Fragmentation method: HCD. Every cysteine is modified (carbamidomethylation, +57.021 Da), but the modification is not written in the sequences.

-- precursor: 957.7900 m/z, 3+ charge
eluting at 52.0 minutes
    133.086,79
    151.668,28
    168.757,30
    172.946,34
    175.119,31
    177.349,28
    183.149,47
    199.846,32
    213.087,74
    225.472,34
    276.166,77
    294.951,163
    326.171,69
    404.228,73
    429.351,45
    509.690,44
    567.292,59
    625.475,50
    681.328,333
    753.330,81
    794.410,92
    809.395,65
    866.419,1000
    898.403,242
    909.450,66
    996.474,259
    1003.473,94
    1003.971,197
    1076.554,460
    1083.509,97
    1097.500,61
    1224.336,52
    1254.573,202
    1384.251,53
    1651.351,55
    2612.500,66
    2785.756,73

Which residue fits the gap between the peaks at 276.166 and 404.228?
The gap comes to 128.062. The residue that fits is glutamine (Q), residue mass 128.059.

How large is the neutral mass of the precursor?
Taking the proton mass 1.00728 off the m/z and then multiplying by 3 gives 2870.348 Da.

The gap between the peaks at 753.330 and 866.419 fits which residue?
Subtraction gives 113.089, which matches the residue mass of leucine or isoleucine (L/I) (113.084).

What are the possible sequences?
1) FHGPENAIPIPDLSEGNSSDINYQTR (secure)

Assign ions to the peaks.
m/z 175.119: y1
m/z 213.087: internal PD
m/z 276.166: y2
m/z 326.171: internal IPD
m/z 404.228: y3
m/z 567.292: y4
m/z 681.328: y5
m/z 753.330: b7
m/z 794.410: y6
m/z 809.395: b15++
m/z 866.419: b8
m/z 898.403: y16++
m/z 909.450: y7
m/z 996.474: y8
m/z 1003.473: y18++
m/z 1003.971: y18++ M+1
m/z 1076.554: b10
m/z 1083.509: y9
m/z 1254.573: y11